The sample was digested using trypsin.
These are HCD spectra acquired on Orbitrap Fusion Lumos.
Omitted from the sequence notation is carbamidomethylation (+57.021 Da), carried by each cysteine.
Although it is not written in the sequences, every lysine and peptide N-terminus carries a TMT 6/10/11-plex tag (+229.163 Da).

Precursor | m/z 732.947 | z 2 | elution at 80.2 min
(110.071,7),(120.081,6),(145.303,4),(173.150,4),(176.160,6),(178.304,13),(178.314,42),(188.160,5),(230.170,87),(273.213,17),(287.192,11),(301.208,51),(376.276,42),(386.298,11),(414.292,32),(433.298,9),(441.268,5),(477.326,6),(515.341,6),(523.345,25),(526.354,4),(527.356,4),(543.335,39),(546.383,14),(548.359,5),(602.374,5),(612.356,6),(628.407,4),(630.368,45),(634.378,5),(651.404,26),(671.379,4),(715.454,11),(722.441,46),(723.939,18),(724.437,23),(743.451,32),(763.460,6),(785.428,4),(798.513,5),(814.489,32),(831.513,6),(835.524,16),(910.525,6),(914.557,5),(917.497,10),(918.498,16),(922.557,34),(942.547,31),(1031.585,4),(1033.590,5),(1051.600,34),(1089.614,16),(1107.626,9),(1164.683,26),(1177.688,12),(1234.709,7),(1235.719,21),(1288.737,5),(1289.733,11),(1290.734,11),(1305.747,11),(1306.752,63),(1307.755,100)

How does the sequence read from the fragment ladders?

Precursor (2+) at m/z 732.947: neutral mass 1463.879 Da.

Start at 19.018 (water plus a proton) and follow the y series from the C-terminus:
y1 376.276: +357.258 = K(+229.16)
y2 523.345: +147.069 = F
y3 651.404: +128.059 = Q
y4 722.441: +71.037 = A
y5 835.524: +113.083 = L/I
y6 922.557: +87.033 = S
y7 1051.600: +129.043 = E
y8 1164.683: +113.083 = L/I
Between the last y ion and the whole peptide (MH+): 300.20 = A with the terminal +229.16

b ladder as read from the N-terminus, with a proton (1.007) as the base:
b1 301.208: +300.201 = A with the terminal +229.16
b2 414.292: +113.084 = L/I
b3 543.335: +129.043 = E
b4 630.368: +87.033 = S
b5 743.451: +113.083 = L/I
b6 814.489: +71.038 = A
b7 942.547: +128.058 = Q
b8 1089.614: +147.067 = F
From the end of the b ladder to the whole peptide (MH+, less water): 357.26 = K(+229.16)

This spectrum was matched to AIESIAQFK, which has a computed mass of 1463.875 Da. The steps do not tell L from I, so the letters chosen there are not shown by the ladders.

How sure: 99%
Marked peaks:
230.170: intact tag
301.208: b1
722.441: y4
630.368: b4
376.276: y1
543.335: b3
922.557: y6
1051.600: y7
814.489: b6
743.451: b5
414.292: b2
942.547: b7
1164.683: y8
651.404: y3
523.345: y2
724.437: precursor-NH3++
723.939: precursor-H2O++
273.213: a1
835.524: y5
1089.614: b8
386.298: a2
715.454: a5
120.081: F immonium
515.341: a3
612.356: b4-H2O
634.378: y3-NH3
602.374: a4
914.557: a7
1033.590: y7-H2O